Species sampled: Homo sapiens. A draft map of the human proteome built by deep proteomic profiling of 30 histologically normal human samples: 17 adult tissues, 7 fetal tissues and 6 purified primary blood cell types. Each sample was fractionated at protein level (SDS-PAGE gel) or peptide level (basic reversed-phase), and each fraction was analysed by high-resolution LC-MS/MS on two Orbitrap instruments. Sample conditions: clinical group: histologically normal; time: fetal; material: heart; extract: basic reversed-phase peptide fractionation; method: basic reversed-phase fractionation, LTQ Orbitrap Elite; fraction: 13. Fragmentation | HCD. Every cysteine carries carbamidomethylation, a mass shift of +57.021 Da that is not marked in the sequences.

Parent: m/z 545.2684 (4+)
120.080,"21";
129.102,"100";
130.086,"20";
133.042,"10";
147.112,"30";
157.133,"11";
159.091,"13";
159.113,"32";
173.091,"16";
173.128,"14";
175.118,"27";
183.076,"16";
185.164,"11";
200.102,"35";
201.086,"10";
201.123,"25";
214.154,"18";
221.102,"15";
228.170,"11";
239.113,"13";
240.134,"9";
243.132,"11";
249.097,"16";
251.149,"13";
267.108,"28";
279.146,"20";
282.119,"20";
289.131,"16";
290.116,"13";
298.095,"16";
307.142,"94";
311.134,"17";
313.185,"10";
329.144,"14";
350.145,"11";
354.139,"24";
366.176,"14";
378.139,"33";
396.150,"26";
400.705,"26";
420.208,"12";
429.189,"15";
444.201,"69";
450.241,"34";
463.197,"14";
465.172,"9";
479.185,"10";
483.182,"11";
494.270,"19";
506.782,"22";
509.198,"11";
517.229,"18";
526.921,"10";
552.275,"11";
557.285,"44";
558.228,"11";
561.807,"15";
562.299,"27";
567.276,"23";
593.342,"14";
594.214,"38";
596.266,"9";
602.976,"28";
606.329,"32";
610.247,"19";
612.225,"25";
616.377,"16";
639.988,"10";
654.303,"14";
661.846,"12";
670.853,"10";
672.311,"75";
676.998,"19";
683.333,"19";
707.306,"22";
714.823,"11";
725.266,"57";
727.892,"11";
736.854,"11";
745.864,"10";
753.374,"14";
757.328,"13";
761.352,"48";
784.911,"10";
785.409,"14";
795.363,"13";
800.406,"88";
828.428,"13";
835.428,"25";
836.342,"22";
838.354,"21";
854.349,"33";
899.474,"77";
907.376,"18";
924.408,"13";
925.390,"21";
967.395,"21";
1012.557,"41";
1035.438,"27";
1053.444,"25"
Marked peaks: y_1 +K (147.112) | y_2 +C (307.142) | y_3 +H (444.201) | y_4 +I (557.285) | y_4²⁺ (279.146) | y_5 +D (672.311) | y_6 +K (800.406) | y_6²⁺ (400.705) | y_7 +V (899.474) | y_7²⁺ (450.241) | y_8 +I (1012.557) | y_8²⁺ (506.782) | y_10²⁺ +AQ (606.329) | y_11²⁺ +E (670.853) | y_13²⁺ +DL (784.911) | y_14²⁺ +T (835.428) | y_15³⁺ +H (602.976) | b_4 (509.198) | b_5 +T (610.247) | b_6 +D (725.266) | b_7 +L (838.354) | b_8 +E (967.395) | y_1-H2O (129.102) | y_1-NH3 (130.086) | y_2-H2O (289.131) | y_2-NH3 (290.116) | y_5-H2O (654.303) | y_9-H2O²⁺ (561.807) | y_9-NH3²⁺ (562.299) | y_11-H2O²⁺ (661.846) | internal EA-CO (173.091) | internal EA-H2O (183.076) | internal AQ (200.102) | internal EA (201.086) | internal HT-H2O (221.102) | internal VK (228.170) | internal HT (239.113) | internal LE (243.132) | internal EH-H2O (249.097) | internal IH (251.149) | internal EH (267.108) | internal HC (298.095) | internal EAQ-H2O (311.134) | internal AQI (313.185) | internal EAQ (329.144) | internal HTD (354.139) | internal DIH (366.176) | internal EEH-H2O (378.139) | internal EEH (396.150) | internal EHTD (483.182) | internal KDIH (494.270) | immonium C(cam) (133.042) | y_13²⁺ iso1 (785.409)
Putative peptide: (ac)-AEEHTDLEAQIVKDIHCK
Estimated confidence: firm, 99%
Other contenders: none in contention
Mods: acetylation on the N-terminus | Chemical formula: C92H148N26O33S | Intensity explained: 64% | Measured neutral mass: 2177.044 Da | Stretches of unproven order: A1-E3, A9-Q10